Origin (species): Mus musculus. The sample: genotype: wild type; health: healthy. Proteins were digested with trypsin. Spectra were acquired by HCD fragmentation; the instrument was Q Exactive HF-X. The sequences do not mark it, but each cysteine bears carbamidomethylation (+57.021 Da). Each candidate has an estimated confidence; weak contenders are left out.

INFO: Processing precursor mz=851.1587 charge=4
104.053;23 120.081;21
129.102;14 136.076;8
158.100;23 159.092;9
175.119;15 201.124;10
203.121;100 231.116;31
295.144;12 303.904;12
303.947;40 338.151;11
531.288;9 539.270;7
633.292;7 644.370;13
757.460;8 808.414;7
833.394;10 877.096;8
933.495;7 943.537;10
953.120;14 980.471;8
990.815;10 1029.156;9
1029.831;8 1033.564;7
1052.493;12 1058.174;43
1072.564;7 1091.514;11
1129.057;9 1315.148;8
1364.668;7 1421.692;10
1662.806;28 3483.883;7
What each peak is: 104.05 [immonium M], 136.08 [immonium Y], 159.09 [immonium W], 175.12 [y1], 203.12 [a2], 231.12 [b2], 531.29 [y4], 644.37 [y5], 757.46 [y6], 943.54 [y7], 1072.56 [y8], 1129.06 [y18 2+], 1364.67 [y10], 1421.69 [y11]
First choice: MVSDINNGWQHLEQAEKGYEEWLLNEIR 90%
Modifications: none | Theoretical neutral mass: 3400.6146 Da | Precursor error: -2.6 ppm | Intensity explained: 42% | Protein match: Alpha-actinin-4 (Actn4, P57780) | Protein positions: 380-407 | Precursor neutral mass: 3400.606 Da | Residues whose order the peaks leave open: M1-V2, S3-Q10, H11-K17, Y19-E20, N25-I27